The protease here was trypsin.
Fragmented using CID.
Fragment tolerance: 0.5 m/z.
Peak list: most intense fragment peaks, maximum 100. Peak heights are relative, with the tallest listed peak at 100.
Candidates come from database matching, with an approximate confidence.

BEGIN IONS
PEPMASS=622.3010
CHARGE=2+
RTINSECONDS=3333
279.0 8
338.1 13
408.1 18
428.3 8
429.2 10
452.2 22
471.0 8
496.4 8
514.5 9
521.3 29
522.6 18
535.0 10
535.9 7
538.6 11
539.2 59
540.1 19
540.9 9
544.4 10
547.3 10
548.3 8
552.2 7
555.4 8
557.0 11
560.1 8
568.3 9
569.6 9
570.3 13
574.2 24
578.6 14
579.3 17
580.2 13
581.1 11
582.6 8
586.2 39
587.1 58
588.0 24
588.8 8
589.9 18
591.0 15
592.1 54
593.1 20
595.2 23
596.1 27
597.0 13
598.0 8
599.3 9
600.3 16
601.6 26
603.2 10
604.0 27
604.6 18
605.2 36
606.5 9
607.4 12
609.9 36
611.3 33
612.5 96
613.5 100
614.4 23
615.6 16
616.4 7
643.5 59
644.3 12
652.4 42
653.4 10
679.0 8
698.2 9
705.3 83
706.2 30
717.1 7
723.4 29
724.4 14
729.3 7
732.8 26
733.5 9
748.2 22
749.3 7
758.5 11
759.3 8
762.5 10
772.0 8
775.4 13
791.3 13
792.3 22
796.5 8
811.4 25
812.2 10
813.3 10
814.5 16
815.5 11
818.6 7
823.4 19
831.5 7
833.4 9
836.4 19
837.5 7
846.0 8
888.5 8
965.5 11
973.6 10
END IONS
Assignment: DYELALSNYR (0.99)
Mods: none
Chemical formula: C55H82N14O19
Monoisotopic mass: 1242.5881 Da
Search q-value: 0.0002
Precursor neutral mass: 1242.587 Da
Order not shown by the fragments: D1-Y2, N8-R10
Matched peaks:
279.0  b2
408.1  b3
452.2  y3
521.3  b4
539.2  y4
540.1  y4 13C
592.1  b5
593.1  b5 13C
613.5  parent-H2O 2+
652.4  y5
653.4  y5 13C
705.3  b6
706.2  b6 13C
723.4  y6
724.4  y6 13C
792.3  b7
836.4  y7
837.5  y7 13C
965.5  y8